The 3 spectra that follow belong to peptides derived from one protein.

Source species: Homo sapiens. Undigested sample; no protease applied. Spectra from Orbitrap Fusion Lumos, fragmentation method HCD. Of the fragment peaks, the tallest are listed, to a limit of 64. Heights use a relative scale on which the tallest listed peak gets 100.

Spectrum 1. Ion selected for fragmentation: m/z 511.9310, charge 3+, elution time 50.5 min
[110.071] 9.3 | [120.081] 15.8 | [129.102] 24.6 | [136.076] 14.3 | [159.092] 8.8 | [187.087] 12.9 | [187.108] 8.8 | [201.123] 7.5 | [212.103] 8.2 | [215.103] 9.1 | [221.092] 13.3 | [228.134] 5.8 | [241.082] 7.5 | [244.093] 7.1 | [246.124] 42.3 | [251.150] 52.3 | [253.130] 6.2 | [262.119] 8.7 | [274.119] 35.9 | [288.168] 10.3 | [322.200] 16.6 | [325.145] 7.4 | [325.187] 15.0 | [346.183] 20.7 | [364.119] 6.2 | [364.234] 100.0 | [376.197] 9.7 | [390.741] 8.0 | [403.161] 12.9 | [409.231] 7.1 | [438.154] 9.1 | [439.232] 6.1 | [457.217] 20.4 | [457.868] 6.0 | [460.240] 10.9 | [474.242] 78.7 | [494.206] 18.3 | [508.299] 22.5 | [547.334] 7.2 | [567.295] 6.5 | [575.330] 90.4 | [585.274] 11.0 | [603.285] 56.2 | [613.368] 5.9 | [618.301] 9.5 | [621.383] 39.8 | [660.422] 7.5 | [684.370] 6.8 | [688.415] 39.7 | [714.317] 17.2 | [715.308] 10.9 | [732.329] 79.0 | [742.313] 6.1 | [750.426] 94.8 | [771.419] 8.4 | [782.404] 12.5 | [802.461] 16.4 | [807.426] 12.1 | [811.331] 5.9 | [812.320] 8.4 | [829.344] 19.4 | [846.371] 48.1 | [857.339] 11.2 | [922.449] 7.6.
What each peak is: 346.18 = y3+ +RNG; 474.24 = y4+ +Q; 603.29 = y5+ +E; 732.33 = y6+ +E; 846.37 = y7+ +N; 251.15 = b2+ +LH; 364.23 = b3+ +L; 575.33 = b5+ +PN; 288.17 = b5++; 688.42 = b6+ +L; 802.46 = b7+ +N; 457.22 = y4-NH3+; 585.27 = y5-H2O+; 714.32 = y6-H2O+; 829.34 = y7-NH3+; 547.33 = a5+; 660.42 = a6+; 212.10 = PN internal; 228.13 = NL internal; 244.09 = NE internal; 325.19 = LPN internal; 439.23 = PNLN internal; 110.07 = H immonium
ID: LHLPNLNEEQRNG
Match confidence: 99%
Competing matches: none in contention

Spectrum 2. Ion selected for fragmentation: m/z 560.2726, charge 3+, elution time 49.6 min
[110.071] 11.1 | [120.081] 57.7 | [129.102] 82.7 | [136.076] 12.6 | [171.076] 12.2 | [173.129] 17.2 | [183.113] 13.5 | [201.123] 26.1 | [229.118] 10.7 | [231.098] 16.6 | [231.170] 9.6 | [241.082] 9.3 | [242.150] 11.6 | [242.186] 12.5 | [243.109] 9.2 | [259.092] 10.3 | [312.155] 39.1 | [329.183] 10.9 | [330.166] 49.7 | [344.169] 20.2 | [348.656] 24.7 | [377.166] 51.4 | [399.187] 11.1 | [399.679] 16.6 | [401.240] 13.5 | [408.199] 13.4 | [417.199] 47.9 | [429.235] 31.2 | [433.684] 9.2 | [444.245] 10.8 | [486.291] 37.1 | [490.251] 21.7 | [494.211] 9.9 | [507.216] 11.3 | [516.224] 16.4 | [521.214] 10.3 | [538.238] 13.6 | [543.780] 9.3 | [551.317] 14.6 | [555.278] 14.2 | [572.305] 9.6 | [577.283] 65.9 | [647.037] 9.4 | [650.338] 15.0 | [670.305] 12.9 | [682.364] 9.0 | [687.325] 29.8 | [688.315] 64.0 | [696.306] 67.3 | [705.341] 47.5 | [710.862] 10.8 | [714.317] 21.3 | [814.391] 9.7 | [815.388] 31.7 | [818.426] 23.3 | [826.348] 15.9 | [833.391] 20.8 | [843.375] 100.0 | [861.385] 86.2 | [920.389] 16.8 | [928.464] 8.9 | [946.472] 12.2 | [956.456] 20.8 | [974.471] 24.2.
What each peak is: 377.17 = y3+ +KDD; 490.25 = y4+ +L; 577.28 = y5+ +S; 705.34 = y6+ +Q; 818.43 = y7+ +I; 710.86 = y12++; 259.09 = b2+ +EE; 714.32 = b6+; 861.39 = b7+ +F; 974.47 = b8+ +I; 687.33 = y6-H2O+; 688.32 = y6-NH3+; 344.17 = y6-H2O++; 241.08 = b2-H2O+; 696.31 = b6-H2O+; 348.66 = b6-H2O++; 843.38 = b7-H2O+; 956.46 = b8-H2O+; 231.10 = a2+; 833.39 = a7+; 946.47 = a8+; 173.13 = SL-CO internal; 183.11 = SL-H2O internal; 201.12 = SL internal; 242.15 = IQ internal; 242.19 = LK internal; 329.18 = IQS internal; 444.25 = SLKD internal; 120.08 = F immonium
ID: EEQRNGFIQSLKDD
Match confidence: 99%
Competing matches: none in contention

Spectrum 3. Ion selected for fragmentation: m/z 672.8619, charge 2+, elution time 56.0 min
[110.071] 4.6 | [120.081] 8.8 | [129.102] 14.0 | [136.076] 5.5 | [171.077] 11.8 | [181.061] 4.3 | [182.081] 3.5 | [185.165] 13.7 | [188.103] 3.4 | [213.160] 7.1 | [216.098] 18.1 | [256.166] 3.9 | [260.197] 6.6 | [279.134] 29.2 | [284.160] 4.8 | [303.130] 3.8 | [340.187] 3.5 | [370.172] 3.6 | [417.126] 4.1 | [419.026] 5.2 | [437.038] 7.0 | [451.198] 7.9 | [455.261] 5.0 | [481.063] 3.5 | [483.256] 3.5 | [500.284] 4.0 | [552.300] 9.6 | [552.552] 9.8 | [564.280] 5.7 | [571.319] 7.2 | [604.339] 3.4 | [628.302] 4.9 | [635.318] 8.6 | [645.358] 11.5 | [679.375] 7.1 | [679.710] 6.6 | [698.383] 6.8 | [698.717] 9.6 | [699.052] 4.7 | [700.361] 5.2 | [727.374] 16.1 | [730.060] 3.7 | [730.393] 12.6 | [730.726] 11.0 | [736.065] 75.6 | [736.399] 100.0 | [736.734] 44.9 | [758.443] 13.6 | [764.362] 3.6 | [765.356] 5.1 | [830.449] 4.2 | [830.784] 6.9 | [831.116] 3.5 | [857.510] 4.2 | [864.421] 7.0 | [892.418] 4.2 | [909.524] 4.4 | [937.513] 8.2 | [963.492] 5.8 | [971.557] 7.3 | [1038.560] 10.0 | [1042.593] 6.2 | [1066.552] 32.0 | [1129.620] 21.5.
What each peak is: 260.20 = y2+ +KL; 645.36 = y6+; 758.44 = y7+ +L; 857.51 = y8+ +V; 971.56 = y9+ +N; 1042.59 = y10+ +A; 1129.62 = y11+ +S; 216.10 = b2+ +SQ; 303.13 = b3+ +S; 700.36 = b7+; 188.10 = a2+
ID: SQSANVLGEAQKL
Match confidence: 99%
Competing matches: none in contention

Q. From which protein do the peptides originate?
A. Immunoglobulin G-binding protein A (spa, P38507, Staphylococcus aureus).

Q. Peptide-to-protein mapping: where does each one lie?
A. SQSANVLGEAQKL (73-85), EEQRNGFIQSLKDD (119-132), LHLPNLNEEQRNG (228-240).

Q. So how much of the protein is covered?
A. covered=40; length=508 residues; coverage=8%